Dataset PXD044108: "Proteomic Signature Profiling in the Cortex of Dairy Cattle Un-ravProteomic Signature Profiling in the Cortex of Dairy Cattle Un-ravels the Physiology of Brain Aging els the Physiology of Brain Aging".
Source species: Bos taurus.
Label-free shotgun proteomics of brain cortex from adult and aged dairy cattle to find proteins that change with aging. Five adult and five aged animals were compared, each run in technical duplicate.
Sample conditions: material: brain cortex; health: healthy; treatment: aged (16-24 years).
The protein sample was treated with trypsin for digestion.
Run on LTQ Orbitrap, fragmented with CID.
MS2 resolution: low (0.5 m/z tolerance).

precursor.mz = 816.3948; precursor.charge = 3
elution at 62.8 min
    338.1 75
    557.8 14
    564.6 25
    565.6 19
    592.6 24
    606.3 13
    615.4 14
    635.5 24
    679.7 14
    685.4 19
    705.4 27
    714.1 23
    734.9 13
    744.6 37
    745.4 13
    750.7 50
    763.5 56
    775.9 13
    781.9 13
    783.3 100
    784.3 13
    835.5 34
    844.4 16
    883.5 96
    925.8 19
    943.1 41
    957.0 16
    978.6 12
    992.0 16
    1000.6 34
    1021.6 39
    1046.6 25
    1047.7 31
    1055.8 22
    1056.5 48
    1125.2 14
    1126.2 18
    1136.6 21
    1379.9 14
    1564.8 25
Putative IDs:
#1 VVHLYRN[+0.9840]GKDQDEEQAPEYR (0.90)
Modified residues: deamidation on N7
Elemental formula: C105H159N31O37
Calculated monoisotopic mass: 2446.1513 Da
Source protein: Myelin-oligodendrocyte glycoprotein (MOG, P55803)
Protein positions: 75-94
Measured neutral mass: 2446.163 Da
Assignments: {"783.3": "y13++", "883.5": "b7", "338.1": "y2", "763.5": "y6", "750.7": "y18+++", "1056.5": "y17++", "1021.6": "y8", "1047.7": "y17-H2O++", "1564.8": "y13", "1046.6": "b18-H2O++", "635.5": "y5", "592.6": "b10++", "714.1": "b12++", "1055.8": "b18++", "1136.6": "y9", "1125.2": "y18++"}